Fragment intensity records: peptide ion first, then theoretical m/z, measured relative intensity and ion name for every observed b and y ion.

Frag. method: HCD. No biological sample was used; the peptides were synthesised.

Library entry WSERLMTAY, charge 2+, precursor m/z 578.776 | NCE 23
• 182.081 999 "y1"
• 253.118 288 "y2"
• 274.119 57 "b2"
• 354.166 128 "y3"
• 452.721 113 "b7^2"
• 488.239 314 "b8^2"
• 559.262 40 "b4"
• 672.346 72 "b5"
• 803.387 342 "b6"
• 883.434 195 "y7"
• 904.435 439 "b7"
• 970.466 236 "y8"
• 975.472 759 "b8"

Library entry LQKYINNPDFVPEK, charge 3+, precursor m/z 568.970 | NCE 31
• 147.113 91 "y1"
• 242.150 145 "b2"
• 276.155 37 "y2"
• 370.245 30 "b3"
• 373.208 999 "y3"
• 380.721 32 "b6^2"
• 416.216 414 "y7^2"
• 437.743 22 "b7^2"
• 472.277 87 "y4"
• 533.308 82 "b4"
• 543.783 13 "b9^2"
• 617.317 19 "b10^2"
• 619.345 175 "y5"
• 646.392 67 "b5"
• 732.380 70 "y12^2"
• 734.372 176 "y6"
• 760.435 140 "b6"
• 779.899 4 "b13^2"
• 796.409 17 "y13^2"
• 831.425 487 "y7"
• 874.478 52 "b7"
• 945.468 28 "y8"
• 1059.510 26 "y9"
• 1086.558 3 "b9"
• 1172.595 13 "y10"
• 1335.658 14 "y11"

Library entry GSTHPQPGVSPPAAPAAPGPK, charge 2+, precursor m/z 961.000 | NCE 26
• 244.166 123 "y2"
• 383.167 867 "b4"
• 398.240 999 "y4"
• 469.277 133 "y5"
• 480.220 93 "b5"
• 608.279 822 "b6"
• 637.367 380 "y7"
• 657.364 225 "y15^2"
• 708.404 141 "y8"
• 769.920 367 "y17^2"
• 838.449 124 "y18^2"
• 861.421 229 "b9"
• 948.453 264 "b10"
• 973.547 408 "y11"
• 1060.579 361 "y12"
• 1284.633 258 "b14"
• 1313.721 796 "y15"
• 1523.760 334 "b17"
• 1538.833 556 "y17"

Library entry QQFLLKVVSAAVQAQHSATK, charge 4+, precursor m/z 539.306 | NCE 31
• 147.113 220 "y1"
• 248.133 10 "y7^3"
• 248.160 124 "y2"
• 257.124 129 "b2"
• 272.148 51 "y5^2"
• 319.198 82 "y3"
• 371.696 62 "y7^2"
• 404.193 44 "b3"
• 406.230 228 "y4"
• 429.266 24 "b7^2"
• 435.725 174 "y8^2"
• 485.259 324 "y9^2"
• 508.955 156 "y15^3"
• 517.277 74 "b4"
• 520.778 393 "y10^2"
• 543.289 367 "y5"
• 546.649 52 "y16^3"
• 556.296 291 "y11^2"
• 584.344 225 "y17^3"
• 593.353 25 "b11^2"
• 599.812 999 "y12^2"
• 630.361 119 "b5"
• 633.367 186 "y18^3"
• 649.347 510 "y13^2"
• 670.037 26 "b19^3"
• 671.347 223 "y6"
• 698.881 272 "y14^2"
• 742.384 599 "y7"
• 762.928 94 "y15^2"
• 819.470 48 "y16^2"
• 857.524 22 "b7"
• 870.443 516 "y8"
• 969.511 196 "y9"
• 1040.548 87 "y10"
• 1111.585 44 "y11"
• 1198.617 51 "y12"

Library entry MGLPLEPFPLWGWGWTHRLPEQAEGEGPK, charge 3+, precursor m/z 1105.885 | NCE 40
• 147.113 166 "y1"
• 189.069 428 "b2"
• 244.166 464 "y2"
• 301.187 999 "y3"
• 302.153 263 "b3"
• 399.206 168 "b4"
• 430.230 132 "y4"
• 487.251 600 "y5"
• 616.294 221 "y6"
• 641.333 60 "b6"
• 687.331 228 "y7"
• 815.389 86 "y8"
• 896.442 80 "y16^2"
• 944.432 45 "y9"
• 989.482 65 "y17^2"
• 1017.993 123 "y18^2"
• 1041.485 303 "y10"
• 1111.032 72 "y19^2"
• 1154.569 95 "y11"
• 1216.101 83 "y21^2"
• 1310.670 87 "y12"
• 1447.729 105 "y13"
• 1548.776 102 "y14"
• 1791.877 82 "y16"

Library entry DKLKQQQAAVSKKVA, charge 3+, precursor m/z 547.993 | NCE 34
• 189.123 360 "y2"
• 244.129 939 "b2"
• 316.211 193 "y6^2"
• 317.218 519 "y3"
• 351.729 191 "y7^2"
• 357.213 459 "b3"
• 371.216 105 "b6^2"
• 435.246 281 "b7^2"
• 445.313 150 "y4"
• 470.764 450 "b8^2"
• 506.283 309 "b9^2"
• 532.345 570 "y5"
• 631.414 563 "y6"
• 643.383 520 "y12^2"
• 663.380 437 "b12^2"
• 699.925 999 "y13^2"
• 702.451 661 "y7"
• 773.488 534 "y8"

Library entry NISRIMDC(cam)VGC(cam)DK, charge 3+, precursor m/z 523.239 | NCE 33
• 147.113 298 "y1"
• 228.134 40 "b2"
• 262.140 46 "y2"
• 422.170 81 "y3"
• 479.192 522 "y4"
• 578.260 132 "y5"
• 670.791 999 "y11^2"
• 727.333 93 "y12^2"
• 738.291 122 "y6"
• 853.318 97 "y7"

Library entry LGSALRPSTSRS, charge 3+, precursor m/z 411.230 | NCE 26
• 106.050 1 "y1"
• 171.113 47 "b2"
• 258.145 6 "b3"
• 317.661 4 "y6^2"
• 329.182 2 "b4"
• 349.183 1 "y3"
• 395.712 10 "y7^2"
• 450.231 2 "y4"
• 452.254 66 "y8^2"
• 487.773 93 "y9^2"
• 531.289 375 "y10^2"
• 537.263 3 "y5"
• 559.799 999 "y11^2"
• 598.367 1 "b6"
• 634.315 30 "y6"

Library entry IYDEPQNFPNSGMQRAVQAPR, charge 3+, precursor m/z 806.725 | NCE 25
• 175.119 23 "y1"
• 277.155 121 "b2"
• 392.182 157 "b3"
• 521.224 135 "b4"
• 618.277 20 "b5"
• 657.838 23 "y12^2"
• 706.365 516 "y13^2"
• 746.336 28 "b6"
• 779.899 152 "y14^2"
• 836.920 161 "y15^2"
• 889.402 95 "b15^2"
• 900.950 55 "y16^2"
• 949.476 999 "y17^2"
• 1007.447 41 "b8"
• 1013.997 82 "y18^2"
• 1071.511 353 "y19^2"
• 1153.043 58 "y20^2"